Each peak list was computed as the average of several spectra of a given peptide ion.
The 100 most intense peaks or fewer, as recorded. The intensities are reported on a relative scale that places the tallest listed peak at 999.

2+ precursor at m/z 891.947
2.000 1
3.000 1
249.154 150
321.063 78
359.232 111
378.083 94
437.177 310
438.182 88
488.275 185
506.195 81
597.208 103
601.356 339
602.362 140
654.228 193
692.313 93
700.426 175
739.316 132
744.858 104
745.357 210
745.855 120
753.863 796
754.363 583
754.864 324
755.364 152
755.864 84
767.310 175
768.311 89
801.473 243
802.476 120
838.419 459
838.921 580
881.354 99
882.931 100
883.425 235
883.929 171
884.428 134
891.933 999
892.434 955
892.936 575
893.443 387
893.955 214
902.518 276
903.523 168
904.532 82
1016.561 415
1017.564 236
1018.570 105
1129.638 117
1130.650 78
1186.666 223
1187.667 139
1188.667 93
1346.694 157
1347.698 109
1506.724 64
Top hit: YIC(+57.02)C(+57.02)GLNTTVLELAR
Posterior probability: 99%
PTMs: carbamidomethylation on C3 and carbamidomethylation on C4 | Formula: C76H127N21O24S2 | Monoisotopic mass: 1781.8804 Da | Explained intensity: 88% | Residues whose order the peaks leave open: Y1-I2, L13-R15
Fragment annotation: y3 (359.232); y4 (488.275); y5 (601.356); y6 (700.426); y7 (801.473); y8 (902.518); y9 (1016.561); y10 (1129.638); y11 (1186.666); y12 (1346.694); y13 (1506.724); y13(2+) (753.863); b3 (437.177); b4 (597.208); b5 (654.228); b6 (767.310); b7 (881.354); y13-H2O(2+) (744.858); y13-NH3(2+) (745.357); a2 (249.154); a6 (739.316); prec-H2O(2+) (882.931); prec-NH3(2+) (883.425); prec(2+) (891.933); internal C(+57.02)C(+57.02) (321.063); internal C(+57.02)C(+57.02)G (378.083); b3+i (438.182); y5+i (602.362); y13-NH3(2+)+i (745.855); y13(2+)+i (754.363); y13(2+)+2i (754.864); y13(2+)+3i (755.364); b6+i (768.311); y7+i (802.476); prec-NH3(2+)+i (883.929); prec-NH3(2+)+2i (884.428); prec(2+)+i (892.434); prec(2+)+2i (892.936); prec(2+)+3i (893.443); y8+i (903.523); y8+2i (904.532); y9+i (1017.564); y9+2i (1018.570); y10+i (1130.650); y11+i (1187.667); y11+2i (1188.667); y12+i (1347.698)

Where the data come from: The sample under study is from Zea mays. These are CID spectra.